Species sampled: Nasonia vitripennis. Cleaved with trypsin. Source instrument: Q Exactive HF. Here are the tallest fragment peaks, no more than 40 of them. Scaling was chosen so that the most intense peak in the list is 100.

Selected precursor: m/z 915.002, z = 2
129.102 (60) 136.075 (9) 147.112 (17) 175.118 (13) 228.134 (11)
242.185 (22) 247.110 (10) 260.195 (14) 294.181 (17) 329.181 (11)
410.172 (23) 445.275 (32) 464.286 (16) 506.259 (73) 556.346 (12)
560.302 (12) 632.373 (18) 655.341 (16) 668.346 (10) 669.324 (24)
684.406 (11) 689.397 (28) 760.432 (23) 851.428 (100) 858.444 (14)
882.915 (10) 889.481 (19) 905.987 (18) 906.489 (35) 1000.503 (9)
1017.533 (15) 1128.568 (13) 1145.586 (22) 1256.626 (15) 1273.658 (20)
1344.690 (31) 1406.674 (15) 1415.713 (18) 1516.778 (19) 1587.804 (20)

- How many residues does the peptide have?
  Number of residues: 18.

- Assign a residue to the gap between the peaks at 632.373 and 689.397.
  The separation is 57.024, consistent with glycine (G) at residue mass 57.021.

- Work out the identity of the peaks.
  y(1)-H2O at 129.102; y(1) at 147.112; b(2) at 242.185; y(2) at 260.195; y(4) at 464.286; b(6) at 556.346; y(6) at 632.373; b(7) at 684.406; y(7) at 689.397; y(8) at 760.432; y(17)^2+ at 858.444; y(9) at 889.481; prec-H2O^2+ at 905.987; prec-NH3^2+ at 906.489; y(10)-NH3 at 1000.503; y(10) at 1017.533; y(11)-NH3 at 1128.568; y(11) at 1145.586; y(12)-NH3 at 1256.626; y(12) at 1273.658; y(13) at 1344.690; y(14) at 1415.713; y(15) at 1516.778; y(16) at 1587.804

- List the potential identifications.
  LKATAAQQQEAGPAGFLK 0.99

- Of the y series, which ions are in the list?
  y1, y2, y4, y6, y7, y8, y9, y10, y11, y12, y13, y14, y15, y16 and y17.

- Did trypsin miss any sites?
  1 missed: after K2.